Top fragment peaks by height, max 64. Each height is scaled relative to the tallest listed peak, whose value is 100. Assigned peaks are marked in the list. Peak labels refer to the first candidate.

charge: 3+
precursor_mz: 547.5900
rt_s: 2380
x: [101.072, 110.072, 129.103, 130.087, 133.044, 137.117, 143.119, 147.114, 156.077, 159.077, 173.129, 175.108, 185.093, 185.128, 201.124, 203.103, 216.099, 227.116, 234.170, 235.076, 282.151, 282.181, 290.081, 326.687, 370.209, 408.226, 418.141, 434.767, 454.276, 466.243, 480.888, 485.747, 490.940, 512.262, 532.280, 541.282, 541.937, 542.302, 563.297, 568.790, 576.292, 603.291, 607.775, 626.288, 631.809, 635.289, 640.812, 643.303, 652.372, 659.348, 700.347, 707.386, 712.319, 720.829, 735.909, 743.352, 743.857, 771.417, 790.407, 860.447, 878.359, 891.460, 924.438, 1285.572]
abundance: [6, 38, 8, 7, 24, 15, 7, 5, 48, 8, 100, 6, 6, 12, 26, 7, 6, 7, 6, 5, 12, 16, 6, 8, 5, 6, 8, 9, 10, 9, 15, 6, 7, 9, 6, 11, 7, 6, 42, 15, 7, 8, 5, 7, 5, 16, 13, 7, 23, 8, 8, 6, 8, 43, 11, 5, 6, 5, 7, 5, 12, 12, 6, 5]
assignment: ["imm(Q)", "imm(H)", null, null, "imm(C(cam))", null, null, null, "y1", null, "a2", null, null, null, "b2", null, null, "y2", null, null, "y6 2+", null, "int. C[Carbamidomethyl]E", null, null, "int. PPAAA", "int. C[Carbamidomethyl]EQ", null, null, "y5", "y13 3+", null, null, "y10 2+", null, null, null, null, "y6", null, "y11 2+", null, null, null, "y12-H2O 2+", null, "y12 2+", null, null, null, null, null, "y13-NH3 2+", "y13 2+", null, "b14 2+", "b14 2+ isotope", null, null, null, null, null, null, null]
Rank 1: SLC[Carbamidomethyl]EQVSHHPPAAAH, 0.90
Monoisotopic mass: 1639.7525 Da
Species: Homo sapiens
Measured neutral mass: 1639.748 Da

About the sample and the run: Sample from Homo sapiens. Fragmented by HCD.